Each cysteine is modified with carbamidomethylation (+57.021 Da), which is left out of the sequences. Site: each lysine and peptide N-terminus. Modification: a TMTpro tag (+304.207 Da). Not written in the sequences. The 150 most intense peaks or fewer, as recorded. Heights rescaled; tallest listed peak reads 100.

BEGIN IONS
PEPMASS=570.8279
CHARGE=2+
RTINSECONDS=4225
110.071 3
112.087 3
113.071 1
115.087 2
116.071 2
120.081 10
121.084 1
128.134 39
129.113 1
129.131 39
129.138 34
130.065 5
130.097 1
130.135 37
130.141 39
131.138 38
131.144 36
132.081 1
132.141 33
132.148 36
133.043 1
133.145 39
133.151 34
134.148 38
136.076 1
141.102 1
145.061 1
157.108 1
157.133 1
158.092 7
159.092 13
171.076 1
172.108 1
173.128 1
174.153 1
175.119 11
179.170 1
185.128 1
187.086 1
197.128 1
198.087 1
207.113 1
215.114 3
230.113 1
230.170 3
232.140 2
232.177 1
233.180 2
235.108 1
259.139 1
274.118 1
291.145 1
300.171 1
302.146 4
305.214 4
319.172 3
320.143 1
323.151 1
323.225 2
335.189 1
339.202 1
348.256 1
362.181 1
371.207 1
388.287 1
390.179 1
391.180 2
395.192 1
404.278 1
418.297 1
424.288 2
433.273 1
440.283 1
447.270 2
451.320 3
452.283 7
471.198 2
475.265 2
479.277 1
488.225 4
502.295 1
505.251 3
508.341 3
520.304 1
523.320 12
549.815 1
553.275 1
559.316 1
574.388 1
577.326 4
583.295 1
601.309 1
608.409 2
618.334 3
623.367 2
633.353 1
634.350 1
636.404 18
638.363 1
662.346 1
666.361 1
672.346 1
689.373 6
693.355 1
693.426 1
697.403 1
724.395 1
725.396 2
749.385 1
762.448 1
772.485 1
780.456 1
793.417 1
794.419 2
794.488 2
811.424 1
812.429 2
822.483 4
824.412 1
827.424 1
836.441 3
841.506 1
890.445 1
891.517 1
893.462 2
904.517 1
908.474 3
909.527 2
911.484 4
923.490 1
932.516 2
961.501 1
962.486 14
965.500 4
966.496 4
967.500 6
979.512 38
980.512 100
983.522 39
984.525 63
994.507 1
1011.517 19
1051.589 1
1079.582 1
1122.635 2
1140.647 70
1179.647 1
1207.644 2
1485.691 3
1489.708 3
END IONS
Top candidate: FALWSGR [high]
Mods: only the fixed ones | Elemental formula: C48[13C]7H82N12[15N]2O12 | Precursor mass error: +0.0 ppm | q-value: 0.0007 | Protein match: Kalirin (Kalrn, P97924) | Protein's organism: Rattus norvegicus | Order not fixed by the main ion series: none
Peak identities: 175.119 (y(1)); 232.140 (y(2)); 319.172 (y(3)); 505.251 (y(4)); 618.334 (y(5)); 689.373 (y(6)); 452.283 (b(1)); 523.320 (b(2)); 636.404 (b(3)); 822.483 (b(4)); 157.108 (y(1)-H2O); 158.092 (y(1)-NH3); 215.114 (y(2)-NH3); 302.146 (y(3)-NH3); 488.225 (y(4)-NH3); 601.309 (y(5)-NH3); 672.346 (y(6)-NH3); 424.288 (a(1)); 608.409 (a(3)); 794.488 (a(4)); 1140.647 (precursor); 371.207 (ALW internal); 112.087 (immonium R-NH3); 120.081 (immonium F); 129.113 (immonium R); 159.092 (immonium W); 305.214 (cleaved tag); 128.134 (reporter); 129.131 (reporter); 129.138 (reporter); 130.135 (reporter); 130.141 (reporter); 131.138 (reporter); 131.144 (reporter); 132.141 (reporter); 132.148 (reporter); 133.145 (reporter); 133.151 (reporter); 134.148 (reporter); 121.084 (immonium F 13C)

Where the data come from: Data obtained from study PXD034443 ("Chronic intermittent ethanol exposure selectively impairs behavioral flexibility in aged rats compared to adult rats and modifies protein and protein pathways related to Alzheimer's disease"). Species: Rattus norvegicus. Recorded for this sample: material: hippocampus; time: aged (70 weeks old at start); tmt mix: ethanol gavage and water gavage rats; fraction: 22. The proteins were cleaved with trypsin. These spectra were measured on Q Exactive HF.